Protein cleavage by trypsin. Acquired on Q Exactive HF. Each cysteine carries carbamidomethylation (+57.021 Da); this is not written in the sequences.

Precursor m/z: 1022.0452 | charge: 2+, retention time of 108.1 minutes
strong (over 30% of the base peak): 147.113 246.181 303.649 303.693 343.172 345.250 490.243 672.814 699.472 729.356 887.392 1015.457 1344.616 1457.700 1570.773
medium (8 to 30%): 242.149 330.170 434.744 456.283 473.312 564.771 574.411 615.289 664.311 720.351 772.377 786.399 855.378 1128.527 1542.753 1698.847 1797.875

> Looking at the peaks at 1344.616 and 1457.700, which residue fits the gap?
A gap of 113.084 fits leucine or isoleucine (L/I), residue mass 113.084.

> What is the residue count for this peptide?
The peptide is 18 residues long.

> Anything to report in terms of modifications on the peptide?
None.

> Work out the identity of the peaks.
147.113 -> y1 | 242.149 -> internal QL | 246.181 -> y2 | 343.172 -> b3 | 345.250 -> y3 | 456.283 -> y4-NH3 | 473.312 -> y4 | 490.243 -> b4 | 564.771 -> b10++ | 615.289 -> b11++ | 664.311 -> b12-NH3++ | 672.814 -> b12++ | 699.472 -> y6 | 720.351 -> b13-H2O++ | 729.356 -> b13++ | 772.377 -> b7 | 887.392 -> b8 | 1015.457 -> b9 | 1128.527 -> b10 | 1344.616 -> b12 | 1457.700 -> b13 | 1570.773 -> b14 | 1698.847 -> b15

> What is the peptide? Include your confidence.
RADFPNADQLTDLLQVVK
Probability: 0.99
Close rivals: -

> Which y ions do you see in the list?
y1, y2, y3, y4 and y6.

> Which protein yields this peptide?
Malolactic enzyme (IGS65_008360, A0AAX1K1Q5), residues 347 to 364.

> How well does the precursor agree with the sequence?
The error is -1.9 ppm, given a calculated m/z of 1022.0471.